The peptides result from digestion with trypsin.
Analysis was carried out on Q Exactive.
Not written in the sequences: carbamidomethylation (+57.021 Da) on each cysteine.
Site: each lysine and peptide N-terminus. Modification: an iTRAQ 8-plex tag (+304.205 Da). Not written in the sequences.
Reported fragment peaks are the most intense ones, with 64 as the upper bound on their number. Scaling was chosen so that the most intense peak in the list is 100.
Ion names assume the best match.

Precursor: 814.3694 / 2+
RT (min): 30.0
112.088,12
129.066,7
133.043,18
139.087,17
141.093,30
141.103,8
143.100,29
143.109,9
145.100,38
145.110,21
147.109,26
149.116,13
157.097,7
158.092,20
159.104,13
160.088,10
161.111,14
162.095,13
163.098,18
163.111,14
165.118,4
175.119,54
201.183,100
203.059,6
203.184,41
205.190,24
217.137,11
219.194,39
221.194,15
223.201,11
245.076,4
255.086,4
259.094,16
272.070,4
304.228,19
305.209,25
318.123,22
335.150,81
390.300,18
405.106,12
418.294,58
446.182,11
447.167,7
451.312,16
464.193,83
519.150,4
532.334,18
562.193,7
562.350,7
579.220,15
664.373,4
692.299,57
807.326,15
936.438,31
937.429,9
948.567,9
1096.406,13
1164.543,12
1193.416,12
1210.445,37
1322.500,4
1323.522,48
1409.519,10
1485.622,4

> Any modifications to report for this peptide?
Negative.

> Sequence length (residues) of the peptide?
10 residues long.

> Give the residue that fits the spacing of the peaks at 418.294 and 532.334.
The step is 114.040; asparagine (N) has residue mass 114.043 and matches it.

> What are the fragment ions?
175.119 [y1] | 335.150 [y2] | 464.193 [y3] | 579.220 [y4] | 692.299 [y5] | 807.326 [y6] | 1096.406 [y8] | 1210.445 [y9] | 418.294 [b1] | 532.334 [b2] | 936.438 [b5] | 1164.543 [b7] | 158.092 [y1-NH3] | 318.123 [y2-NH3] | 446.182 [y3-H2O] | 447.167 [y3-NH3] | 562.193 [y4-NH3] | 1193.416 [y9-NH3] | 390.300 [a1] | 664.373 [a3] | 245.076 [internal ED] | 405.106 [internal CED] | 519.150 [internal NCED] | 112.088 [imm. R-NH3] | 133.043 [imm. C(cam)]

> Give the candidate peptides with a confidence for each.
LNCEDIDECR 0.99